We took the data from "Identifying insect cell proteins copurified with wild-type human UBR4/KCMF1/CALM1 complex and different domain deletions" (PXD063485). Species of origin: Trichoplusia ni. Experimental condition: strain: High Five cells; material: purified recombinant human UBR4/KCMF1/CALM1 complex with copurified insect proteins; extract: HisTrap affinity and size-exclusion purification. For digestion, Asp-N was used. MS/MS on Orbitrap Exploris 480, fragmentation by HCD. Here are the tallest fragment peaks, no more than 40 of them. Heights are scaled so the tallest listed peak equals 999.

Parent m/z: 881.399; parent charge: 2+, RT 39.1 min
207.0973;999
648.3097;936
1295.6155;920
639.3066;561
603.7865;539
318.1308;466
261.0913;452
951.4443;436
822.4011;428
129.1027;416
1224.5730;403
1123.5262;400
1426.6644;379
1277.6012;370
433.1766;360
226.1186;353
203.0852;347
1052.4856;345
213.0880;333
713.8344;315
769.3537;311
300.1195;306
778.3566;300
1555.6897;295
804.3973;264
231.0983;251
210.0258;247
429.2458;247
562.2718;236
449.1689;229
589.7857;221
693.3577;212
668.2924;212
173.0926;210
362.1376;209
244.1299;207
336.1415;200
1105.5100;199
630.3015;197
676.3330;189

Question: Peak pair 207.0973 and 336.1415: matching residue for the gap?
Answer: Gap: 129.0442 | Match: glutamate (E) | Residue mass: 129.0426

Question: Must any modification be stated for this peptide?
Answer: The answer is no.

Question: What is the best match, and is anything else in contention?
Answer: DKGKYTEETATAMETS
ID confidence: very high
Also possible: none close

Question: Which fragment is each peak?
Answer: y2 207.0973; y3 336.1415; b2 244.1299; b4 429.2458; b6 693.3577; b7 822.4011; b8 951.4443; b9 1052.4856; b10 1123.5262; b10++ 562.2718; b11 1224.5730; b12 1295.6155; b12++ 648.3097; b13 1426.6644; b13++ 713.8344; b14 1555.6897; b14++ 778.3566; y3-H2O 318.1308; y4-H2O 449.1689; b2-H2O 226.1186; b6-NH3 676.3330; b7-H2O 804.3973; b10-H2O 1105.5100; b11-H2O++ 603.7865; b12-H2O 1277.6012; b12-H2O++ 639.3066; b14-H2O++ 769.3537; internal TA 173.0926; internal AM 203.0852; internal TE-H2O 213.0880; internal TE 231.0983; internal ME 261.0913; internal MET 362.1376; internal TAME 433.1766

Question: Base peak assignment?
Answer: The annotation at m/z 207.0973 is y2, which stands for the last 2 residues (TS), charge 1+.